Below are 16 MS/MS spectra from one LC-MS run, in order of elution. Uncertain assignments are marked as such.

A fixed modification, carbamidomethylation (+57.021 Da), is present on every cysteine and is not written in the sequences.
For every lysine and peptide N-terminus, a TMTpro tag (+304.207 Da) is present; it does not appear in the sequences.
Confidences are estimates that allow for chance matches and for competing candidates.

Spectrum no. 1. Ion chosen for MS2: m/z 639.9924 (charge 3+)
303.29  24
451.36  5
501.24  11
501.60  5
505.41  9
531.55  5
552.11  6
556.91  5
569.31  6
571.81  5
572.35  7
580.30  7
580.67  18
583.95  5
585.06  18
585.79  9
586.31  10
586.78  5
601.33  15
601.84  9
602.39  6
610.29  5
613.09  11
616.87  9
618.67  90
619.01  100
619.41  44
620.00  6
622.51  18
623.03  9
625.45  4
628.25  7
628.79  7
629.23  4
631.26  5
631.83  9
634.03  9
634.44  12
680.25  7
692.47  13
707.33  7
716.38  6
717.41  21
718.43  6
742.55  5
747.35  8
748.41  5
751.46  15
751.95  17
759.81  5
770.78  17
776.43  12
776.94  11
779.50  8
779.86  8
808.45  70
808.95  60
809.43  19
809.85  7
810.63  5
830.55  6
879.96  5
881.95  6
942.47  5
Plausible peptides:
- VTPN[+0.9840]LM[+15.9949]GHLCGNQR [fairly high, 90%]
Chemical formula: C73[13C]7H133N23[15N]2O25S2; Calculated monoisotopic mass: 1916.9521 Da; Mass error: +1.7 ppm; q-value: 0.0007; Organism: Macaca mulatta
Interpreted peaks: 808.45 b12^2, 303.29 y2, 717.41 b4, 601.33 y10^2, 751.46 b11^2, 505.41 b2, 747.35 y6, 707.33 y12^2, 830.55 b5, 718.43 b4+i, 748.41 y6+i

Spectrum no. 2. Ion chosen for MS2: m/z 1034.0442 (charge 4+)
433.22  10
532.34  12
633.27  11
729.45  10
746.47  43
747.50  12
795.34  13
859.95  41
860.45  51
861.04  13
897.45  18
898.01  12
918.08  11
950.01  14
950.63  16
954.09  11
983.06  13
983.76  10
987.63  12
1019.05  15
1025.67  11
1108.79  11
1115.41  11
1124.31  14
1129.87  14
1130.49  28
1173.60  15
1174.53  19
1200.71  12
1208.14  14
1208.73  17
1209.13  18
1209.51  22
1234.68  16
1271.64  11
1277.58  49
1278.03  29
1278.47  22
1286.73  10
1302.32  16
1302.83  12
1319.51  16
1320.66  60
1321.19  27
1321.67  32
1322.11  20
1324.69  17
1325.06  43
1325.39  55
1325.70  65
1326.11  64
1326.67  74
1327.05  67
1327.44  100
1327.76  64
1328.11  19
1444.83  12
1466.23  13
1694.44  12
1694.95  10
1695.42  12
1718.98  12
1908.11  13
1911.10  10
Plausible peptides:
- QVTIPSQEQEHSQKAN[+0.9840]KISYQSSSTEER [fairly high, 85%]
- QVTIPSQEQEHSQ[+0.9840]KANKISYQSSSTEER [very low, 5%]
Too few site-determining ions to place the modification firmly.
Chemical formula: C157[13C]21H289N43[15N]6O62; Calculated monoisotopic mass: 4132.1494 Da; Mass error: -0.4 ppm; Organism: Macaca mulatta
Interpreted peaks, assuming the first: 1320.66 b27^3, 1277.58 b26^3, 746.47 b4, 859.95 y12^2, 897.45 y18^3, 1234.68 y27^3 or b25^3, 1173.60 y10, 950.01 b17^3, 1208.14 b16^2, 983.06 y20^3, 795.34 y7, 532.34 b2, 747.50 b4+i, 1718.98 y12, 987.63 b18^3, 1694.44 y24^2, 1444.83 b10, 633.27 b3, 1115.41 b14^2, 1286.73 y11, 433.22 y3 or b1, 729.45 b4-NH3

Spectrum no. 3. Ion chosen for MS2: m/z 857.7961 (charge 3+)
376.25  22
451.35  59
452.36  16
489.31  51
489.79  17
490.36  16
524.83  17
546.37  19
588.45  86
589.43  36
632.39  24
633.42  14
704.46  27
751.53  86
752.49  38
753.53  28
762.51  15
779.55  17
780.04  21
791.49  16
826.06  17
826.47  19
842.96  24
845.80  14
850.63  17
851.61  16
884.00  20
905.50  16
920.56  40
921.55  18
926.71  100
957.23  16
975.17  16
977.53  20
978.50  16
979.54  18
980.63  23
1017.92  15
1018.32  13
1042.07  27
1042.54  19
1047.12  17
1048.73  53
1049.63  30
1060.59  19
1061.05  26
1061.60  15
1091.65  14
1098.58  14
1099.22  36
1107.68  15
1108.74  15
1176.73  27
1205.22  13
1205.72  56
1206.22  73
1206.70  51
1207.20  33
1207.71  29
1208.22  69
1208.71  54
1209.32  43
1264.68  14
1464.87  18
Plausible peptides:
- AIGSASEGAQSSLQEVYHK selected as M+1 [medium, 65%]
- AIGSASEGAQSSLQ[+0.9840]EVYHK [very low, 15%]
- AIGSASEGAQ[+0.9840]SSLQEVYHK [very low, 5%]
Organism: Macaca mulatta
Interpreted peaks, assuming the first: 751.53 y3, 588.45 y2, 451.35 y1, 1048.73 b9, 489.31 b2, 920.56 b7, 752.49 y3+i, 589.43 y2+i, 1049.63 b9+i, 704.46 b5, 1176.73 b10, 632.39 b11^2, 376.25 b1 or y3^2, 977.53 b8, 1060.59 b18^2, 546.37 b3, 921.55 b7+i, 979.54 y5, 850.63 y4, 826.06 y12^2, 524.83 b9^2, 978.50 b8+i, 452.36 y1+i, 791.49 b6, 1107.68 y6

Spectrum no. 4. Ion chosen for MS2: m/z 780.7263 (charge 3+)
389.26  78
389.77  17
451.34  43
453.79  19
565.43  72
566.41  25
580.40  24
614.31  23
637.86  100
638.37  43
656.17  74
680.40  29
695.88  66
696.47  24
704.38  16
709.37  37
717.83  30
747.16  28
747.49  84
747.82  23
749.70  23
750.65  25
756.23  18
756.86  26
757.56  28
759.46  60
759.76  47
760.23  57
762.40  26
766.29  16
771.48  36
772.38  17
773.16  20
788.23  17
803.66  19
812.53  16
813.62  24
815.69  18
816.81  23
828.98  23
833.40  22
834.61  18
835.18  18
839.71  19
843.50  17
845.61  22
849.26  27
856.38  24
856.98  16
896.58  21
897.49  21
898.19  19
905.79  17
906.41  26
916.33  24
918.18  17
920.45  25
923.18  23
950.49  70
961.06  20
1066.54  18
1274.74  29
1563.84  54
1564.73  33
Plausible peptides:
- LCMGPSPNLCEPN[+0.9840]NK [medium, 65%]
- LCMGPSPNLCEPNN[+0.9840]K [very low, 35%]
Too few site-determining ions to place the modification firmly.
Interpreted peaks, assuming the first: 637.86 b9^2, 389.26 y4^2, 565.43 y2, 950.49 b6, 695.88 y9^2, 759.46 y4-H2O, 1563.84 b11, 451.34 y1, 709.37 b3, 1564.73 b11+i, 717.83 b10^2, 1274.74 b9, 680.40 y3, 906.41 y5, 566.41 y2+i, 816.81 y12^2, 453.79 y5^2, 1066.54 y6, 788.23 y11^2, 766.29 b4

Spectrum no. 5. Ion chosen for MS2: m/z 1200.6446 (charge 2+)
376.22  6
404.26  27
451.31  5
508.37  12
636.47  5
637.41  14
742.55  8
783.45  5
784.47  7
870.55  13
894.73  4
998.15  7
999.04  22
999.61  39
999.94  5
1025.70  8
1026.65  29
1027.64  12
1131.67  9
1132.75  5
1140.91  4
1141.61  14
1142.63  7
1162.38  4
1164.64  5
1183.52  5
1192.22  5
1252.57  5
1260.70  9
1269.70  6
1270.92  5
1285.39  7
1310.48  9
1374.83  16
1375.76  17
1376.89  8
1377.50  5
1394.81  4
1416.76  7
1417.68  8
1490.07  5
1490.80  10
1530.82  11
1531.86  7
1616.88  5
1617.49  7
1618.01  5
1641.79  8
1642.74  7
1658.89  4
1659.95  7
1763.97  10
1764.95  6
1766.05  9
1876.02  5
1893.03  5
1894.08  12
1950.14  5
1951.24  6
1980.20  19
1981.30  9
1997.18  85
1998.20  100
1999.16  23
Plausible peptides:
- VPLQQNFQDN[+0.9840]QFQGK [low, 40%]
- VPLQQNFQDNQFQ[+0.9840]GK [very low, 35%]
- VPLQQNFQDNQ[+0.9840]FQGK [very low, 10%]
- VPLQQNFQ[+0.9840]DNQFQGK [very low, 10%]
Too few site-determining ions to place the modification firmly.
Interpreted peaks, assuming the first: 1998.20 y14+i, 1997.18 y14, 1026.65 y6, 404.26 b1, 999.04 y14^2, 1374.83 b9, 1141.61 y7, 870.55 b5, 508.37 y2, 1027.64 y6+i, 1530.82 y10, 1131.67 b7, 1641.79 y11-NH3, 742.55 b4, 1142.63 y7+i, 1416.76 y9, 1642.74 y11-NH3+i, 1531.86 y10+i, 1269.70 y8, 376.22 a1, 1764.95 b12, 1951.24 b14+i, 1132.75 b7+i, 1618.01 b11, 1876.02 b13-NH3, 1252.57 y8-NH3, 636.47 y3, 1950.14 b14, 783.45 y4, 451.31 y1, 1893.03 b13, 1658.89 y11

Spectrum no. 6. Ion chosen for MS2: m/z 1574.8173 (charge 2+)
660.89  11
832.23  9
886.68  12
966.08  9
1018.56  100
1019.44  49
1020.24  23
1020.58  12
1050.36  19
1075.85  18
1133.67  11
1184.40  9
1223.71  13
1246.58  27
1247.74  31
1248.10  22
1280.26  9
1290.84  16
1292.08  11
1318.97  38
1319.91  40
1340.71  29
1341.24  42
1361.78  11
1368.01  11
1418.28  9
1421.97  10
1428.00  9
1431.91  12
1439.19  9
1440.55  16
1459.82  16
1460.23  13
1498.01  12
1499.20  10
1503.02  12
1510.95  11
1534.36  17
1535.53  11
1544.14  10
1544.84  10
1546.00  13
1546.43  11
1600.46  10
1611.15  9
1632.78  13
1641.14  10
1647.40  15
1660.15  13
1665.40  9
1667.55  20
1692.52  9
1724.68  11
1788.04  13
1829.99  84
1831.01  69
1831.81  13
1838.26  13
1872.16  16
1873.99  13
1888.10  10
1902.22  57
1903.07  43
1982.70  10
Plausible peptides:
- YPALHKPENQ[+0.9840]DIDWGALEGETR [very low, 35%]
- YPALHKPEN[+0.9840]QDIDWGALEGETR [very low, 25%]
- YPALHKPENQDIDWGALEGETR selected as M+1 [very low, 25%]
Interpreted peaks, assuming the first: 1018.56 y9, 1019.44 y9+i, 1341.24 y21^2, 1318.97 b6, 1246.58 y11, 1290.84 a6, 1788.04 b10, 886.68 b5, 1361.78 y12, 1133.67 y10, 1641.14 b9-H2O, 1544.84 b8, 832.23 y8

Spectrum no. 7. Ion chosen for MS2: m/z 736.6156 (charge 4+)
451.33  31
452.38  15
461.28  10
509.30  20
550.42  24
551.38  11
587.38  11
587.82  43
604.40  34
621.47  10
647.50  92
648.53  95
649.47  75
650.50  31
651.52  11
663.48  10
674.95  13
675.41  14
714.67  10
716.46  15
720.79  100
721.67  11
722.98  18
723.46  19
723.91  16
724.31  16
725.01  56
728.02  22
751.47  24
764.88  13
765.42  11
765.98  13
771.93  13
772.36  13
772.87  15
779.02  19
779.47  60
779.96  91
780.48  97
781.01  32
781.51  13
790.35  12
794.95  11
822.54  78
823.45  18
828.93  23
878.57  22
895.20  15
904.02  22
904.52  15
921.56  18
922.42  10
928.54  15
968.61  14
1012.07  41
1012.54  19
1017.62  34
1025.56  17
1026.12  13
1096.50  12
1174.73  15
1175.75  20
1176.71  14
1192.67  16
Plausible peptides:
- ALDFAVSEYN[+0.9840]KASNDM[+15.9949]YHSR [medium, 65%]
- ALDFAVSEYNKASN[+0.9840]DM[+15.9949]YHSR [very low, 10%]
Too few site-determining ions to place the modification firmly.
Interpreted peaks, assuming the first: 822.54 b5 or y11^2, 1012.07 y14^2, 604.40 b3, 751.47 b4, 904.02 y12^2, 921.56 b6, 1025.56 y8, 968.61 y13^2, 764.88 y10^2, 1096.50 y9, 461.28 a2 or b6^2, 922.42 b6+i

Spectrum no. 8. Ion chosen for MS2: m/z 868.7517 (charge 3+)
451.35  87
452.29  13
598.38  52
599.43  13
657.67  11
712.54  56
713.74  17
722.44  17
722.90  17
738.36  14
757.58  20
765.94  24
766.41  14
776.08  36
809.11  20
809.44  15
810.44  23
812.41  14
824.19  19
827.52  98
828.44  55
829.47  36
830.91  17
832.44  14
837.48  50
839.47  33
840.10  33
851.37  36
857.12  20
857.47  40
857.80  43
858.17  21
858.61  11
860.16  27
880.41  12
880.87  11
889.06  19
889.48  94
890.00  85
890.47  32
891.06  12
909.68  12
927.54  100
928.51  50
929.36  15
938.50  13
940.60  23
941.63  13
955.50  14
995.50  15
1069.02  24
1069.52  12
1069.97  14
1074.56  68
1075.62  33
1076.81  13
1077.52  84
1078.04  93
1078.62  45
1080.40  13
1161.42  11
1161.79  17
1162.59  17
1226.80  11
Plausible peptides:
- CESFVFSGCDGNLN[+0.9840]NFK [medium, 80%]
- CESFVFSGCDGNLNN[+0.9840]FK [very low, 15%]
Too few site-determining ions to place the modification firmly.
Interpreted peaks, assuming the first: 927.54 b5, 827.52 y4, 451.35 y1, 1077.52 b16^2, 1074.56 b6, 712.54 y3, 598.38 y2, 928.51 b5+i, 776.08 b11^2, 839.47 y12^2, 1075.62 b6+i, 765.94 y11^2, 940.60 y5, 810.44 b4-H2O or y4-NH3, 889.06 y13^2, 722.44 y10^2, 713.74 y3+i, 809.44 y4-H2O, 738.36 b10-H2O^2, 941.63 y5+i, 599.43 y2+i, 452.29 y1+i, 1226.80 y8

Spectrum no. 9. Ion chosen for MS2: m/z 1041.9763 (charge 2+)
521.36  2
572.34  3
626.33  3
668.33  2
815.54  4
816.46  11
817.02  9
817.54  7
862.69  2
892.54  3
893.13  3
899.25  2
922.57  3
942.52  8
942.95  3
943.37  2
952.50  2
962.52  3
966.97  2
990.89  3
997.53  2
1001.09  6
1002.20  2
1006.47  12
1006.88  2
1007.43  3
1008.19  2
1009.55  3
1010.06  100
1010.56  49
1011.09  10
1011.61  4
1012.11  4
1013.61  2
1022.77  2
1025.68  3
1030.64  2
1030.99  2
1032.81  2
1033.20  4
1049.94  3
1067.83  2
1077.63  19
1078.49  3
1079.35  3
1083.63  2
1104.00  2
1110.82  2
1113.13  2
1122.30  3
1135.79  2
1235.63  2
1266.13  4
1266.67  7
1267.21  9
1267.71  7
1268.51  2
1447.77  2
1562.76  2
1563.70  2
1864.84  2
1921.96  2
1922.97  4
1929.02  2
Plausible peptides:
- SEFFFDSAM[+15.9949]ESYFR [medium, 80%]
Interpreted peaks: 1077.63 b6, 1006.47 y8, 1033.20 precursor-H2O^2, 815.54 b4, 1078.49 b6+i, 572.34 y4, 962.52 b5, 1235.63 b8, 521.36 b2

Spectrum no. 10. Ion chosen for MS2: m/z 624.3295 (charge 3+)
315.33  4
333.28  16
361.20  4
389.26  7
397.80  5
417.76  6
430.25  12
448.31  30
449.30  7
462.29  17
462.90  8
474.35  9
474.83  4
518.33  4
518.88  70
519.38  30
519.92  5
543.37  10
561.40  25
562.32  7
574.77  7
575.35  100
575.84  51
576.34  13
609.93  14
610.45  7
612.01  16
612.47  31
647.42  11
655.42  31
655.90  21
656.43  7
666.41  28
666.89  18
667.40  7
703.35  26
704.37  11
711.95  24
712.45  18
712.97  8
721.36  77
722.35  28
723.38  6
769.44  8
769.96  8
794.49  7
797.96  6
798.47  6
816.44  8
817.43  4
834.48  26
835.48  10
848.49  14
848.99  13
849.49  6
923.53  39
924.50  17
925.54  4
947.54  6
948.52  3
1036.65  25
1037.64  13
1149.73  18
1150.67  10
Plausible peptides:
- LNDFELLCLDGTR selected as M+1 [high, 99%]
Chemical formula: C75[13C]7H133N19[15N]2O26S; Calculated monoisotopic mass: 1868.9627 Da; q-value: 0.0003
Interpreted peaks: 575.35 b7^2, 721.36 y6, 518.88 b6^2, 923.53 b5, 612.47 y10^2, 655.42 b8^2, 448.31 y4, 722.35 y6+i, 834.48 y7, 1036.65 b6, 561.40 y5, 711.95 b9^2, 1149.73 b7, 462.29 b5^2, 924.50 b5+i, 333.28 y3, 848.49 b12^2, 1037.64 b6+i, 430.25 y4-H2O, 647.42 b3, 835.48 y7+i, 1150.67 b7+i, 543.37 y5-H2O, 474.35 y8^2, 816.44 y7-H2O, 769.44 b10^2, 562.32 y5+i, 449.30 y4+i, 794.49 b4, 797.96 b11^2, 947.54 y8, 417.76 y7^2, 315.33 y3-H2O, 361.20 y6^2, 948.52 y8+i

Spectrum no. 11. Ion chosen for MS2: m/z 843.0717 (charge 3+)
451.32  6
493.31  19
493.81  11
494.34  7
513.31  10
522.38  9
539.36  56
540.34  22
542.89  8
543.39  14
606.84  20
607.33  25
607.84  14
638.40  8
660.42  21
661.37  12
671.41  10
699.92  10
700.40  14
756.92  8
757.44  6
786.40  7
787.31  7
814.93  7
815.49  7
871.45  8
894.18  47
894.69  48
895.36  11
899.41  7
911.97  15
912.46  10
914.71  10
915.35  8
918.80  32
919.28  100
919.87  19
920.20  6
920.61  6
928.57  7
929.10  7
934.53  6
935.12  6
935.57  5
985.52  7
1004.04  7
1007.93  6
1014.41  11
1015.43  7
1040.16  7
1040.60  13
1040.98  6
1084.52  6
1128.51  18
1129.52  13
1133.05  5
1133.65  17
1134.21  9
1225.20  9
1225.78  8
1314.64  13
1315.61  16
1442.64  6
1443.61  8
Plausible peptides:
- AHFPLDVQ[+0.9840]WNDLDYMDSR [very low, 35%]
- AHFPLDVQWNDLDYMDSR selected as M+1 [very low, 35%]
- AHFPLDVQWN[+0.9840]DLDYMDSR [very low, 25%]
Interpreted peaks, assuming the first: 607.33 b8^2, 660.42 b3, 493.31 b6^2, 1128.51 y9, 1133.65 b16^2, 700.40 b9^2, 1129.52 y9+i, 1314.64 y10, 661.37 b3+i, 1014.41 y8, 671.41 y5, 513.31 b2, 871.45 b12^2, 542.89 b7^2, 1443.61 y11, 814.93 b11^2, 929.10 b13^2, 786.40 y6, 1015.43 y8+i, 899.41 y7, 985.52 b6, 1007.93 y16^2, 934.53 y15^2, 1084.52 b7

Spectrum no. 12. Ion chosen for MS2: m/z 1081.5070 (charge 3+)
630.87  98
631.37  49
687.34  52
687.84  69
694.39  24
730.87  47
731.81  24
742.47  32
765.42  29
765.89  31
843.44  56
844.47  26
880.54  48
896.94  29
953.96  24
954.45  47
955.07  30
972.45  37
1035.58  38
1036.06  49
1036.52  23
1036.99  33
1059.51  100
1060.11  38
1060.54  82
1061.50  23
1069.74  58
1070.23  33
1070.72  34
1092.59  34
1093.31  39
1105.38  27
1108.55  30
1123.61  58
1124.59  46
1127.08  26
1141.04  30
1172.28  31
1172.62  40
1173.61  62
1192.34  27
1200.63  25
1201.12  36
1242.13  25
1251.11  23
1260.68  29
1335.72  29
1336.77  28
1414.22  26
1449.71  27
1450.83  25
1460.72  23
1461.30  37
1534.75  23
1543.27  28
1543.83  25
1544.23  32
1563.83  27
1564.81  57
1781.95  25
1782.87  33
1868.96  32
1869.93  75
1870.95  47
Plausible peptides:
- LFEGENEHLSSMNN[+0.9840]YLSETYQEFR [low, 60%]
- LFEGENEHLSSMN[+0.9840]NYLSETYQEFR [very low, 30%]
Too few site-determining ions to place the modification firmly.
Interpreted peaks, assuming the first: 1059.51 y8, 630.87 b8^2, 1869.93 y15, 1123.61 b7, 1564.81 y12, 843.44 y6, 687.34 b9^2, 1036.06 b15^2, 880.54 b5, 954.45 b14^2, 1870.95 y15+i, 730.87 b10^2, 1124.59 b7+i, 1172.62 y9, 972.45 y7, 1461.30 b22^2, 1092.59 b16^2, 1782.87 y14, 742.47 y5, 1335.72 y10, 896.94 b13^2, 1260.68 b8, 1336.77 y10+i, 844.47 y6+i, 1127.08 b17-H2O^2, 1200.63 b18^2, 1242.13 b19-H2O^2, 694.39 b3, 1534.75 b23^2, 1460.72 b10, 1251.11 b19^2

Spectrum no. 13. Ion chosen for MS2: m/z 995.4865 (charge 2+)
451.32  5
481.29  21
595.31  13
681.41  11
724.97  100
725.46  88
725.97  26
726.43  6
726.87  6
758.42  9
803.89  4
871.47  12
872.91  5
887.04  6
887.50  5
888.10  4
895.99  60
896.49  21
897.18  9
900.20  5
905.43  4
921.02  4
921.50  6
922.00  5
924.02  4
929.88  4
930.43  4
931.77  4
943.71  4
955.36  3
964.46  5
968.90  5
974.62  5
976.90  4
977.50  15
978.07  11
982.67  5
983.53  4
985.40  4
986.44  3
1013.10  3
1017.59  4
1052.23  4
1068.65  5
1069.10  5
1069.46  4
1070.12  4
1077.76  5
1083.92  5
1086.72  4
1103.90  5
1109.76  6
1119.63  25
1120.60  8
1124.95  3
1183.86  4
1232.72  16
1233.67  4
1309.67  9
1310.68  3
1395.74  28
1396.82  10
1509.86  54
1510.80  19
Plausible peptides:
- DTCPPLMLYNPTTY [medium, 75%]
Interpreted peaks: 1509.86 b10, 1395.74 b9, 1119.63 b7, 481.29 y4, 1510.80 b10+i, 1232.72 b8, 595.31 y5, 871.47 y7, 681.41 b3, 1396.82 b9+i, 1309.67 y11, 758.42 y6, 1120.60 b7+i, 1233.67 b8+i, 985.40 y8-NH3, 1310.68 y11+i

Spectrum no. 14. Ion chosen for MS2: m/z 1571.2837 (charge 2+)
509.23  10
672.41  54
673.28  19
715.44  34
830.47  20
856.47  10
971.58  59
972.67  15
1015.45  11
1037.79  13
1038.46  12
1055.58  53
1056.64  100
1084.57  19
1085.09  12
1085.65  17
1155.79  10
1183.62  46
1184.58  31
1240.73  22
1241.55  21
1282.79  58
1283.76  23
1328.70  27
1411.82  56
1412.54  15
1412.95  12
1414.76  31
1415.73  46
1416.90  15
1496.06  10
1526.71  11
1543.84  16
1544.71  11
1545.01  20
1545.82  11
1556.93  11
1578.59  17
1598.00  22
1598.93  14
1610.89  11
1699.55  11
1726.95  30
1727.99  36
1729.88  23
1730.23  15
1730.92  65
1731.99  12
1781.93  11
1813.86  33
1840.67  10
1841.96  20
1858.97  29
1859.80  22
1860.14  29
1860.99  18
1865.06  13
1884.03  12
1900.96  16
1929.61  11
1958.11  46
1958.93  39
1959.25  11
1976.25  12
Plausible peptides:
- GFYPSDIVVEWESSGQPEN[+0.9840]TYK [fairly high, 90%]
- GFYPSDIVVEWESSGQ[+0.9840]PENTYK [very low, 5%]
Too few site-determining ions to place the modification firmly.
Chemical formula: C131[13C]14H211N27[15N]4O46; Calculated monoisotopic mass: 3140.5476 Da; Mass error: +1.7 ppm; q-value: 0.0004
Interpreted peaks, assuming the first: 1056.64 y6, 1730.92 y12, 971.58 b6, 1282.79 b9, 1411.82 b10, 672.41 b3, 1183.62 b8, 1415.73 y10, 1958.11 b15, 1727.99 b12+i, 715.44 y3, 1813.86 b13, 1726.95 b12, 1328.70 y9, 1283.76 b9+i, 1598.00 b11, 1841.96 y13-H2O, 830.47 y4, 1084.57 b7, 673.28 b3+i, 1900.96 b14, 972.67 b6+i, 1416.90 y10+i, 1598.93 b11+i, 1731.99 y12+i, 1155.79 a8, 509.23 b2, 856.47 b5

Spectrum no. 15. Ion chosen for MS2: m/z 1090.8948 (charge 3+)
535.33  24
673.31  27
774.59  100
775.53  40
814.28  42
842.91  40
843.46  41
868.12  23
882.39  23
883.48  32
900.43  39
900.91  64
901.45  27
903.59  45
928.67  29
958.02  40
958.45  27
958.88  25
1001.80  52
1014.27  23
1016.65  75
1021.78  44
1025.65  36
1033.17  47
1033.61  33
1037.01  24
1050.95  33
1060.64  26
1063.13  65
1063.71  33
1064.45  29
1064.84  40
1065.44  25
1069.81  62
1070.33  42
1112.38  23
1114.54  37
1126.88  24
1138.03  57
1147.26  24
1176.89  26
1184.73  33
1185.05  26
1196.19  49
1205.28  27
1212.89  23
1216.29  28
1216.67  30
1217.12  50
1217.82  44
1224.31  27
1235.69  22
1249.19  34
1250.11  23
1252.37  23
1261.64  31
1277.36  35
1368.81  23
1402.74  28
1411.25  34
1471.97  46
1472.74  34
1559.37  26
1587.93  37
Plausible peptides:
- YDAM[+15.9949]ALGNHEFDN[+0.9840]GVEGLIEPLLK [low, 40%]
Interpreted peaks: 774.59 y4, 1016.65 y6, 1471.97 y11, 903.59 y5, 842.91 b12^2, 775.53 y4+i, 900.43 b13^2, 1249.19 b20^2, 1184.73 b19^2, 1235.69 y20^2

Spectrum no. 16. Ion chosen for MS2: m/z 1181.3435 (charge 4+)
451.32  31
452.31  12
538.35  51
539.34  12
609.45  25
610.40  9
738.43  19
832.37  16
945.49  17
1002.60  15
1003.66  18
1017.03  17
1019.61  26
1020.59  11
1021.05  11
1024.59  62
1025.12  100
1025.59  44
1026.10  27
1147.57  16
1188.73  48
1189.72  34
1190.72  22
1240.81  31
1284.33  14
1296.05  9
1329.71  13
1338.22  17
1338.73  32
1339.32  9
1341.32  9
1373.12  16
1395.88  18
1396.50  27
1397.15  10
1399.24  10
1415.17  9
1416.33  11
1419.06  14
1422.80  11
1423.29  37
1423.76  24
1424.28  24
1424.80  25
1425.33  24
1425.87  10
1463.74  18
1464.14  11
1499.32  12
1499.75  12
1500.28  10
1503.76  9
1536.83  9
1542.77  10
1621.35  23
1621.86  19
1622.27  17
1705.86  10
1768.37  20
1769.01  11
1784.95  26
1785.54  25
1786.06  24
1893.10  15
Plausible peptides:
- QNGEVLGWPEYQWRPPLPDN[+0.9840]YPEGIDLVTDEAEASK [medium, 75%]
- QNGEVLGWPEYQWR[+0.9840]PPLPDNYPEGIDLVTDEAEASK [very low, 10%]
Too few site-determining ions to place the modification firmly.
Interpreted peaks, assuming the first: 1024.59 b14^2, 538.35 y2, 1188.73 b8, 1423.29 b21^2, 1189.72 b8+i, 451.32 y1, 1240.81 y20^2 or y29^3, 1784.95 b28^2, 609.45 y3, 1621.35 b25^2, 738.43 y4, 1463.74 y11-H2O, 945.49 b6, 1338.22 y22^2, 832.37 b5, 1893.10 b30^2, 1002.60 b7, 1284.33 b19^2, 539.34 y2+i, 452.31 y1+i, 1416.33 y23^2, 1021.05 y16^2, 1705.86 b12, 610.40 y3+i

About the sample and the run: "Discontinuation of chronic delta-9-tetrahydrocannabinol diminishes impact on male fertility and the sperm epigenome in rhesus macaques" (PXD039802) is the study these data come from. Species sampled: Macaca mulatta. Sample details: run type: fraction series; material: seminal fluid; mixed conditions: pre-THC, moderate THC, heavy THC and post-discontinuation samples plus pooled reference. Proteolysis: trypsin. Tandem mass spectra were obtained on Orbitrap Fusion. The fragment scans are low resolution (about ±0.5 m/z).